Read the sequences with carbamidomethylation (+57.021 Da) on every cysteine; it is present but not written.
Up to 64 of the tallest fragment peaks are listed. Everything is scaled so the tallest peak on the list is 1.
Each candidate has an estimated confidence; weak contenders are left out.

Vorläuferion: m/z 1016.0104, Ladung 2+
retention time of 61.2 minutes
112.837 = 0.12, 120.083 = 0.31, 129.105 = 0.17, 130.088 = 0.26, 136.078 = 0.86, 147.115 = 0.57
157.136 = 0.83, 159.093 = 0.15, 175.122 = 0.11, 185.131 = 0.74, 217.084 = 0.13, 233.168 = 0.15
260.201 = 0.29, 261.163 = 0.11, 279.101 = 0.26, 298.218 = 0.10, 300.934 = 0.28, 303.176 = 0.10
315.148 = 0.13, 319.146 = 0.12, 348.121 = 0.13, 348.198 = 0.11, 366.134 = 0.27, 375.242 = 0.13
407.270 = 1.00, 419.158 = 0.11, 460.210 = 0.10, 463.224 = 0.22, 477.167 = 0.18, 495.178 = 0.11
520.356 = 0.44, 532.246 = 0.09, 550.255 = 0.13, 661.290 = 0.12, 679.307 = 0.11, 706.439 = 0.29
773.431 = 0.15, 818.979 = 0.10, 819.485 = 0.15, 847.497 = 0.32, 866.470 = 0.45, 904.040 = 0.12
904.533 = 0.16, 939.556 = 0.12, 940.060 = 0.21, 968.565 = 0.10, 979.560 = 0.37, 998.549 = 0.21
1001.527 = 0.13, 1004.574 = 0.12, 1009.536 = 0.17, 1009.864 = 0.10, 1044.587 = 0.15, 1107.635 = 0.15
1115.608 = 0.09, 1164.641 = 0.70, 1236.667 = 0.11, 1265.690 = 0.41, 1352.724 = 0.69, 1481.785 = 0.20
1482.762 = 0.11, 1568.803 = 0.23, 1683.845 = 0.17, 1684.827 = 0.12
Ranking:
#1 AIYDSESTGQLCWIFLK (low)
#2 AIYDSESTGQLCWIFIK (low)
Precursor neutral mass: 2030.006 Da
Fragment assignments (best match):
imm F 120.083
y_1-H2O 129.105
y_1-NH3 130.088
imm Y 136.078
y_1 147.115
a_2 157.136
imm W 159.093
b_2 185.131
internal-SE 217.084
internal-IF-CO 233.168
y_2 260.201
internal-IF 261.163
internal-YD 279.101
internal-YDS-H2O 348.121
b_3 348.198
internal-YDS 366.134
y_3 407.270
internal-LCW 460.210
b_4 463.224
internal-YDSE 495.178
y_4 520.356
b_5-H2O 532.246
b_5 550.255
b_6-H2O 661.290
b_6 679.307
y_5 706.439
y_6 866.470
y_7 979.560
y_9 1164.641
y_10 1265.690
y_11 1352.724
y_13 1568.803

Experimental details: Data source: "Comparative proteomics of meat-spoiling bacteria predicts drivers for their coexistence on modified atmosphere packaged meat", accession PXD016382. Cells lysed in 8 M urea by bead beating, reduced (DTT), alkylated (chloroacetamide), trypsin digested, desalted; nanoLC C18 50 min gradient on Q Exactive HF-X, DDA, HCD, positive mode, label-free quantification. The sample: material: bacterial cells; medium: meat simulation medium; time: exponential growth phase. The proteins had been digested by trypsin. Acquisition: HCD on Q Exactive HF-X.